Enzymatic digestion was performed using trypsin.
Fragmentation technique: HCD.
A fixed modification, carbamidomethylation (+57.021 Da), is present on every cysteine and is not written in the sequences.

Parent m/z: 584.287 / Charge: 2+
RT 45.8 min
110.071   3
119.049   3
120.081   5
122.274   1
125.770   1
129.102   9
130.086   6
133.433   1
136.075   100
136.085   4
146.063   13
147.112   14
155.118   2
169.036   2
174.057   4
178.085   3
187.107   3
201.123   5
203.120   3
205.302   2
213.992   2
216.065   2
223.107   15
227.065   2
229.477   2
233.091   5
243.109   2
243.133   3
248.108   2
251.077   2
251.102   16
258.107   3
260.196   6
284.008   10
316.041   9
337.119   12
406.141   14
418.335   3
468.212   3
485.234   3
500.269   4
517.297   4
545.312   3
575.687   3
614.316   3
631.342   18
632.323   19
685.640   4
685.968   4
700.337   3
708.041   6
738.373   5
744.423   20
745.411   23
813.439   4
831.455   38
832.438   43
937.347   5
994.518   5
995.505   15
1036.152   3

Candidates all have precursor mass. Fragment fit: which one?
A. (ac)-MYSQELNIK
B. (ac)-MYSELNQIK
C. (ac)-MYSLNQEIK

Which one? C, (ac)-MYSLNQEIK.

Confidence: confident, 99%
Fragment annotation: 136.075 = imm Y, 831.455 = y7, 744.423 = y6, 631.342 = y5, 251.102 = YS internal, 223.107 = YS-CO internal, 406.141 = b3-H2O, 147.112 = y1, 146.063 = a1, 337.119 = b2, 129.102 = y1-H2O, 260.196 = y2, 130.086 = y1-NH3, 201.123 = SL internal, 994.518 = y8, 233.091 = YS-H2O internal, 517.297 = y4, 174.057 = b1, 813.439 = y7-H2O, 500.269 = y4-NH3, 614.316 = y5-NH3, 485.234 = LNQE internal, 258.107 = QE internal, 243.133 = EI internal, 243.109 = NQ internal